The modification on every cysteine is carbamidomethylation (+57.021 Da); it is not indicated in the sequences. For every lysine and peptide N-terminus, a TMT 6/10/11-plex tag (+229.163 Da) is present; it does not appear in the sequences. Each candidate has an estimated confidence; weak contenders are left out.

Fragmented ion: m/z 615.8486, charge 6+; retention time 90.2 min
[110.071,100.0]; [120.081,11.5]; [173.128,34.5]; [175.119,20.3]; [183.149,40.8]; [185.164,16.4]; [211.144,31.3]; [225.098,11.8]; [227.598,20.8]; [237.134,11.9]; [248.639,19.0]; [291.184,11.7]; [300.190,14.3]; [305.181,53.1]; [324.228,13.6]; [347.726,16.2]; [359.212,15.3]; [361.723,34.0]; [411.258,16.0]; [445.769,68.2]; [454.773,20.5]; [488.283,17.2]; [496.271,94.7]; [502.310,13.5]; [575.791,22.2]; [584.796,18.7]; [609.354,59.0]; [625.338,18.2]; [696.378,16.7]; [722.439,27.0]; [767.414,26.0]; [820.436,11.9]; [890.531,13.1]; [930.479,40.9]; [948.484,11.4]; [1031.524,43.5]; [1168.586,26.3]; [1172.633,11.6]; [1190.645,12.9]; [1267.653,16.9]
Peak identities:
* 175.119 = y1 +R
* 488.283 = y4 +ALE
* 625.338 = y5 +H
* 696.378 = y6 +A
* 767.414 = y7 +A
* 930.479 = y8 +Y
* 1031.524 = y9 +T
* 1168.586 = y10 +H
* 584.796 = y10^2
* 1267.653 = y11 +V
* 948.484 = y17^2
* 820.436 = y22^3
* 359.212 = b1 +E
* 496.271 = b2 +H
* 248.639 = b2^2
* 609.354 = b3 +L
* 305.181 = b3^2
* 722.439 = b4 +L
* 361.723 = b4^2
* 411.258 = b5^2 +V
* 454.773 = b6^2 +S
* 575.791 = y10-H2O^2
* 890.531 = b6-H2O
* 445.769 = b6-H2O^2
* 502.310 = b7-H2O^2
* 183.149 = internal IP-CO
* 211.144 = internal IP
* 225.098 = internal SH
* 237.134 = internal VH
* 300.190 = internal LVS
* 324.228 = internal IPL
* 110.071 = H immonium
Likeliest peptide: EHLLVSIPLLISHLEAESIVVHTYAAHALER
Posterior probability: 99%
Modifications: only the fixed ones
Elemental formula: C166[13C]4H274N43[15N]O47
Error: -0.8 ppm
Matched intensity: 87%
Organism: Mus musculus

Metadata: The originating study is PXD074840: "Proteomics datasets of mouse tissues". The sample was obtained from Mus musculus. The digest was prepared with trypsin. Mass spectrometer Orbitrap Exploris 240, fragmentation HCD.